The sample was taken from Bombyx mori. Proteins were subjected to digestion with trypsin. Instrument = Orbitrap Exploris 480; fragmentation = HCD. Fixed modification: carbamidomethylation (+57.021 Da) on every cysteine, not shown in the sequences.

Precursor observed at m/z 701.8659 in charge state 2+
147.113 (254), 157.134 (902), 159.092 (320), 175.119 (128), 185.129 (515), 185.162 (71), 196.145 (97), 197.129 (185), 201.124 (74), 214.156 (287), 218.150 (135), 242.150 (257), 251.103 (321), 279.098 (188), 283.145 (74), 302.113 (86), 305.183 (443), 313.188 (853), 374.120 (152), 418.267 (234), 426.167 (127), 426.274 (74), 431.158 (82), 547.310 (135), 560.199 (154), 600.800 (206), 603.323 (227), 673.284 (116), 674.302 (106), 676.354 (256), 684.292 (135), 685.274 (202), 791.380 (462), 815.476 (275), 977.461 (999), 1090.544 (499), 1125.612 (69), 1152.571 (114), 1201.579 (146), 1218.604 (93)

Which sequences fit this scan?
ALQIWDEEISAK
Est. probability: 99%

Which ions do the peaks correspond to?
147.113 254 y1
157.134 902 a2
159.092 320 imm W
175.119 128 none
185.129 515 b2
185.162 71 none
196.145 97 none
197.129 185 none
201.124 74 y2-NH3
214.156 287 internal-LQ-CO
218.150 135 y2
242.150 257 internal-LQ
251.103 321 none
279.098 188 none
283.145 74 none
302.113 86 internal-WD
305.183 443 y3
313.188 853 b3
374.120 152 internal-DEE
418.267 234 y4
426.167 127 none
426.274 74 b4
431.158 82 internal-WDE
547.310 135 y5
560.199 154 internal-WDEE
600.800 206 y10-H2O++
603.323 227 none
673.284 116 none
674.302 106 none
676.354 256 y6
684.292 135 none
685.274 202 none
791.380 462 y7
815.476 275 none
977.461 999 y8
1090.544 499 y9
1125.612 69 none
1152.571 114 none
1201.579 146 y10-NH3
1218.604 93 y10
Looks chimeric with: YDFYLVSQNVR, charge 2, m/z 702.35; its peaks: y1 (175.119) | b2 (279.098) | b3 (426.167) | y5 (603.323) | y7 (815.476) | y9 (1125.612)